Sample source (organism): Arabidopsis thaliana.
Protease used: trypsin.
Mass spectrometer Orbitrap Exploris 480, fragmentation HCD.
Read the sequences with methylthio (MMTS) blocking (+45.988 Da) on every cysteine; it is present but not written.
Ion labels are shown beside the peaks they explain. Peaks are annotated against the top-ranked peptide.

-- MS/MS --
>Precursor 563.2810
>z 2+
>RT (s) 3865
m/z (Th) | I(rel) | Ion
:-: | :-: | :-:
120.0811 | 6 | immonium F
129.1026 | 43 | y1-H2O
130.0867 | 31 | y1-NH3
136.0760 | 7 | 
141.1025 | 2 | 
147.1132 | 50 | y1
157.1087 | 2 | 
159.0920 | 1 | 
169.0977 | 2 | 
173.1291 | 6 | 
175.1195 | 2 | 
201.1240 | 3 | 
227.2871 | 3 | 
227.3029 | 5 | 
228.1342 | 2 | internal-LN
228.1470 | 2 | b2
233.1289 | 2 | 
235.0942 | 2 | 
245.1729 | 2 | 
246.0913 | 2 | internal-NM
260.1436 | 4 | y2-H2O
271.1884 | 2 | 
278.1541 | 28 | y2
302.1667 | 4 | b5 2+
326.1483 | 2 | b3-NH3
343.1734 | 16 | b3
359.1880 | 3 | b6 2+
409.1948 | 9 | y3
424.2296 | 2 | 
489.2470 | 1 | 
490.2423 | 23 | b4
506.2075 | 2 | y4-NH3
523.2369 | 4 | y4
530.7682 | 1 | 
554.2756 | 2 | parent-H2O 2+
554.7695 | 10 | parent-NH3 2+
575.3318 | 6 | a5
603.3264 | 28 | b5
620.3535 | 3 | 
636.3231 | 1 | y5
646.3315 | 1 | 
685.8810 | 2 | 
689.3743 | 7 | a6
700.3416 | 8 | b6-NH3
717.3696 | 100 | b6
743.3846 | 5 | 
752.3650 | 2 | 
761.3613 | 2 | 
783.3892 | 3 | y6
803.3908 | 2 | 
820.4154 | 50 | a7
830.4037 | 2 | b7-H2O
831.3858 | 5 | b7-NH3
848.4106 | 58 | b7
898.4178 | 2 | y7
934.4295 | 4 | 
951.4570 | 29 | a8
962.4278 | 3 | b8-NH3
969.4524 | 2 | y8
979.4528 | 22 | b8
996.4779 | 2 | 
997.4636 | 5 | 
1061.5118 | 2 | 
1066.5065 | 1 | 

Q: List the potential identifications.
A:
1. RADFLNMMK [near certain, 99%]

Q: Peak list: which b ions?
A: b2, b3, b4, b5, b6, b7 and b8.

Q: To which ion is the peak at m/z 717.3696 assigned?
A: The identity of the m/z 717.3696 peak is b6: the first 6 residues (RADFLN), charge 1+.

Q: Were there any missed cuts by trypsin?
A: Number missed: 1, directly after R1.

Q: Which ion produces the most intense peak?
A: The identity of the m/z 717.3696 peak is b6: the first 6 residues (RADFLN), charge 1+.